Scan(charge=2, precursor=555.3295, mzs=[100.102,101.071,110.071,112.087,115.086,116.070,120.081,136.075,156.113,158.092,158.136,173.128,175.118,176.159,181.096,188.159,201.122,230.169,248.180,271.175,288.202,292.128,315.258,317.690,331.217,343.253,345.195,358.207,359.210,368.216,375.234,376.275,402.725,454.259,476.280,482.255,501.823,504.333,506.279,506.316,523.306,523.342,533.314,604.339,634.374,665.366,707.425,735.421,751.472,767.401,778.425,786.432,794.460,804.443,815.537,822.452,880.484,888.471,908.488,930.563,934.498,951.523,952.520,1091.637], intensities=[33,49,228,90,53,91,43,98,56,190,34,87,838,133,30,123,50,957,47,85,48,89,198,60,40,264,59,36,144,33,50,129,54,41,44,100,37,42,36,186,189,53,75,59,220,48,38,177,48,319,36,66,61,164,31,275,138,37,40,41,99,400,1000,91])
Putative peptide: (tmt)-IYQTSIR
Estimated confidence: 99%
PTMs: a TMT 6/10/11-plex tag on the N-terminus; Calculated monoisotopic mass: 1108.6443 Da; Mass error: +0.1 ppm; Backbone bonds with an ion: 6 of 6; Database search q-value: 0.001; Neutral mass: 1108.644 Da
Fragment ions: immonium Q (101.071); immonium R-NH3 (112.087); immonium Y (136.075); y1-NH3 (158.092); y1 (175.118); cleaved tag (230.169); y2-NH3 (271.175); y2 (288.202); a1 (315.258); b1 (343.253); y3-NH3 (358.207); y3 (375.234); y4 (476.280); b2 (506.316); y5 (604.339); b3 (634.374); a4 (707.425); b4 (735.421); y6 (767.401); a5 (794.460); b5-H2O (804.443); b5 (822.452)

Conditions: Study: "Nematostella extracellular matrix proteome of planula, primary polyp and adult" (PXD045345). Sample species: Nematostella vectensis. Recorded for this sample: material: decellularized mesoglea (extracellular matrix). The digesting enzyme was trypsin. Instrument for these spectra: Q Exactive.